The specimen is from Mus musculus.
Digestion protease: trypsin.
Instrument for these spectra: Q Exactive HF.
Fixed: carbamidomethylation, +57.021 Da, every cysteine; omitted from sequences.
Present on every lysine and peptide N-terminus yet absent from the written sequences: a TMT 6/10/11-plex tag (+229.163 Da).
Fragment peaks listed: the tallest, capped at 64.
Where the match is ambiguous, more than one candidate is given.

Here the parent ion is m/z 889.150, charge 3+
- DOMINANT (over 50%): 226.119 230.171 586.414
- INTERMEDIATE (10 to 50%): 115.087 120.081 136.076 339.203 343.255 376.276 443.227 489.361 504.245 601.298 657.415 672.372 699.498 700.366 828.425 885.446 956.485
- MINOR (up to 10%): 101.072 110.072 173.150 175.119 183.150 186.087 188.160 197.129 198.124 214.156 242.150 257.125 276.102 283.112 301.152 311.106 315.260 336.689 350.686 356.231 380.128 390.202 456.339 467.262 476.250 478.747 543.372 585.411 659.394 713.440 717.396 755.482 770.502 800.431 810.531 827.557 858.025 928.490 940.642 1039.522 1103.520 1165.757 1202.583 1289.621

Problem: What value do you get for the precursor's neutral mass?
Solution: Taking the proton mass 1.00728 off the m/z and then multiplying by 3 gives 2664.428 Da.

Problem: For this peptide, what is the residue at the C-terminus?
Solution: Lysine, symbol K.

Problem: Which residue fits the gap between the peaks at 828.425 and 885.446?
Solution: Gap: 57.021 | Match: glycine (G) | Residue mass: 57.021

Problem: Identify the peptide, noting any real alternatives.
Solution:
1. CNPVQGAM[+15.9949]YSFPQIQLPLK (near certain, 99%)

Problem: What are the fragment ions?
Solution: immonium Q 101.072, immonium F 120.081, immonium Y 136.076, int. QG 186.087, int. PV 197.129, int. PQ-CO 198.124, int. QI-CO 214.156, int. PQ 226.119, cleaved tag 230.171, int. QI 242.150, int. QGA 257.125, int. GAM[+15.9949] 276.102, int. M[+15.9949]Y-CO 283.112, int. M[+15.9949]Y 311.106, int. PQI 339.203, y1 376.276, b1 390.202, int. PQIQ 467.262, a2 476.250, y2 489.361, b2 504.245, y3 586.414, b3 601.298, a4 672.372, y4 699.498, b4 700.366, a5 800.431, y5-NH3 810.531, y5 827.557, b5 828.425, b6 885.446, a7 928.490, y6 940.642, b7 956.485, b8-CH4SO 1039.522, b8 1103.520, y8 1165.757, b9-CH4SO 1202.583, b10-CH4SO 1289.621

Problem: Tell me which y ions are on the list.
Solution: y1, y2, y3, y4, y5, y6 and y8.